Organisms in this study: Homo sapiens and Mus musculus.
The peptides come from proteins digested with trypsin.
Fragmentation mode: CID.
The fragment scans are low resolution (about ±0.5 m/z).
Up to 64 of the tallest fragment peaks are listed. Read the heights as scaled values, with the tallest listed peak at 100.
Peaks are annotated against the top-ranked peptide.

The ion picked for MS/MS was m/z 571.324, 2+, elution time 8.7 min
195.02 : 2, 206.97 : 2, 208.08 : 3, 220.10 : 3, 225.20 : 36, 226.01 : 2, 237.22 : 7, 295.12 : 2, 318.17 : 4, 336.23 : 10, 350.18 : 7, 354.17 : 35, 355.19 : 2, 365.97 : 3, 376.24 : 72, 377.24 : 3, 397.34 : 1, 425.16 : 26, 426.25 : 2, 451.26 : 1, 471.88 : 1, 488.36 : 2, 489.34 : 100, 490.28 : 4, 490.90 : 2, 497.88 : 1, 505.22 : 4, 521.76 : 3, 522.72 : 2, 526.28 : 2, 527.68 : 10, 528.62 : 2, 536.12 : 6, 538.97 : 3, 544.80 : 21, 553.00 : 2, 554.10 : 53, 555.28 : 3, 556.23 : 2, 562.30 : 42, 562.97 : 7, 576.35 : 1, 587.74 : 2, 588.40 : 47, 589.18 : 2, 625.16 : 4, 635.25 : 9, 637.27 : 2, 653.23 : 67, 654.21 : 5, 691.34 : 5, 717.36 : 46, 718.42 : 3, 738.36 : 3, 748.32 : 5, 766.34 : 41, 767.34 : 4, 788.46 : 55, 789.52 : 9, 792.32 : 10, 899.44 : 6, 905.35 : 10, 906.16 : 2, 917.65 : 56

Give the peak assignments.
376.24: y1 | 489.34: y2 | 588.40: y3 | 717.36: y4 | 788.46: y5 | 917.65: y6 | 527.68: y7 2+ | 225.20: b2 | 354.17: b3 | 425.16: b4 | 554.10: b5 | 653.23: b6 | 766.34: b7 | 899.44: y6-H2O | 206.97: b2-H2O | 208.08: b2-NH3 | 336.23: b3-H2O | 536.12: b5-H2O | 635.25: b6-H2O | 748.32: b7-H2O | 738.36: a7 | 562.30: parent-H2O 2+ | 355.19: b3 M+1 | 377.24: y1 M+1 | 426.25: b4 M+1 | 490.28: y2 M+1 | 555.28: b5 M+1 | 654.21: b6 M+1 | 718.42: y4 M+1 | 767.34: b7 M+1 | 789.52: y5 M+1

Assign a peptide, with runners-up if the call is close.
1) SHEAEVLK[+229.1629] - 99%

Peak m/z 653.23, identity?
The peak at m/z 653.23 is b6: the first 6 residues (SHEAEV), charge 1+.

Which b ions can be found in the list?
b2, b3, b4, b5, b6 and b7.

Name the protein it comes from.
Stathmin (STMN1, P16949, Homo sapiens), residues 63 to 70 (not unique: other genes encoding it, 1).